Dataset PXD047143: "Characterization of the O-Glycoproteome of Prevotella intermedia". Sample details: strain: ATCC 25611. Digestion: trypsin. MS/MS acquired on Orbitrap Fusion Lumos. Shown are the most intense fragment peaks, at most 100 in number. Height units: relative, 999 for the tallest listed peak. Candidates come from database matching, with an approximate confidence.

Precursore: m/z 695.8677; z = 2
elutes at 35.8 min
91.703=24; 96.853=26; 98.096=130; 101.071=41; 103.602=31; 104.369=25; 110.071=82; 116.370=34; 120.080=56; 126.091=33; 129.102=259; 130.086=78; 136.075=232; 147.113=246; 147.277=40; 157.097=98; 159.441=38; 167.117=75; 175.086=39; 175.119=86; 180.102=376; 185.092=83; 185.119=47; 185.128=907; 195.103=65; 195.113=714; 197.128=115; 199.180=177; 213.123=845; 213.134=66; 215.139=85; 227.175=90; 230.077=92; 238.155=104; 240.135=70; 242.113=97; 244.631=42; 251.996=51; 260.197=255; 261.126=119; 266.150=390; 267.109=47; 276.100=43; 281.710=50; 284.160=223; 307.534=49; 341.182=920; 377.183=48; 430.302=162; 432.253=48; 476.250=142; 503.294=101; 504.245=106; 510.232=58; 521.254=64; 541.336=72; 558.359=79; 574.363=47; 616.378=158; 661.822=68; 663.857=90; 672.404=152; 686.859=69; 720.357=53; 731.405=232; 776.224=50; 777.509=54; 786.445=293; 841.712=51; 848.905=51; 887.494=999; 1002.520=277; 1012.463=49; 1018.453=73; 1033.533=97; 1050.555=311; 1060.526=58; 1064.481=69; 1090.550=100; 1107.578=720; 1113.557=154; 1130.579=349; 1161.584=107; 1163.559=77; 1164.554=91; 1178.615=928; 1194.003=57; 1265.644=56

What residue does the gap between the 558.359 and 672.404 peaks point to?
The step is 114.045; asparagine (N) has residue mass 114.043 and matches it.

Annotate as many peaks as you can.
147.11,y1
260.20,y2
430.30,y4
558.36,y5
672.40,y6
786.45,y7
887.49,y8
1050.56,y9
1107.58,y10
1178.62,y11
1265.64,y12
126.09,b1
213.12,b2
284.16,b3
341.18,b4
504.25,b5
1018.45,b10
129.10,y1-H2O
130.09,y1-NH3
541.34,y5-NH3
1033.53,y9-NH3
1090.55,y10-NH3
1161.58,y11-NH3
195.11,b2-H2O
266.15,b3-H2O
98.10,a1
185.13,a2
476.25,a5
686.86,p-H2O++
199.18,internal-IL-CO
227.18,internal-IL
101.07,immonium Q
136.08,immonium Y

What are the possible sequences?
1. (+26.02)-VSAGYTNNQGILK, strong

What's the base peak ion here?
m/z 887.494 corresponds to y8, i.e. the last 8 residues (TNNQGILK), charge 1+.

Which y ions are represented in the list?
y1, y2, y4, y5, y6, y7, y8, y9, y10, y11 and y12.